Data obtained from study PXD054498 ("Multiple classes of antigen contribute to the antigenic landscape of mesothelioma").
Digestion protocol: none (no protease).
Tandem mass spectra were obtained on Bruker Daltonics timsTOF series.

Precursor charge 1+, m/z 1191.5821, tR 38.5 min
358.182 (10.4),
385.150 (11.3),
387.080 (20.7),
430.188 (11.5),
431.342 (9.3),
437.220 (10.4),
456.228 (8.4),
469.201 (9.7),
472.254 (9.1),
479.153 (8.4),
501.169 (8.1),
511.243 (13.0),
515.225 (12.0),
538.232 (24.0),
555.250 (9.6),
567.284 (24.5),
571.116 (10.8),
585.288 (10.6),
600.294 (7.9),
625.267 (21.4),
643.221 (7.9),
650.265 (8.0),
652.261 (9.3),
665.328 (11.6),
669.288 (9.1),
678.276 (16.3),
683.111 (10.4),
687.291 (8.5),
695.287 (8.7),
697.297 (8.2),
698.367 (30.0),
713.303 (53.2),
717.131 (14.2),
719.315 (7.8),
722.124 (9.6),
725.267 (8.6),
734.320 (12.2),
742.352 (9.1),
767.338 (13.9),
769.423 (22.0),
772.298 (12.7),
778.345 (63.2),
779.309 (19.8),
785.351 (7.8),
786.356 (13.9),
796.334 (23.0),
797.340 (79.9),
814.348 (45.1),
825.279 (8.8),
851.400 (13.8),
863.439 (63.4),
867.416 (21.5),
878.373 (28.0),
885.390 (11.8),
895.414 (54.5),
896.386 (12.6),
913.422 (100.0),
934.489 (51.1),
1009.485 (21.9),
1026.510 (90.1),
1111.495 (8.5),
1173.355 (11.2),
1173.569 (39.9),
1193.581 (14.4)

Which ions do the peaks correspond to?
863.439: y8, 934.489: y9 +A, 555.250: b5, 713.303: b7 +SA, 814.348: b8 +T, 913.422: b9 +V, 1026.510: b10 +I, 695.287: b7-H2O, 796.334: b8-H2O, 797.340: b8-NH3, 895.414: b9-H2O, 896.386: b9-NH3, 1009.485: b10-NH3, 786.356: a8, 1173.569: prec-H2O, 585.288: int. PESATV

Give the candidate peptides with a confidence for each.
{"QEAPESATVIF": "99%"}

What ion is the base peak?
It is b9 at m/z 913.422: the first 9 residues (QEAPESATV), charge 1+.

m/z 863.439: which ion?
That peak, m/z 863.439, is y8: the last 8 residues (PESATVIF), charge 1+.

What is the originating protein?
Tyrosyl-DNA phosphodiesterase 2 (TDP2, O95551), residues 249 to 259.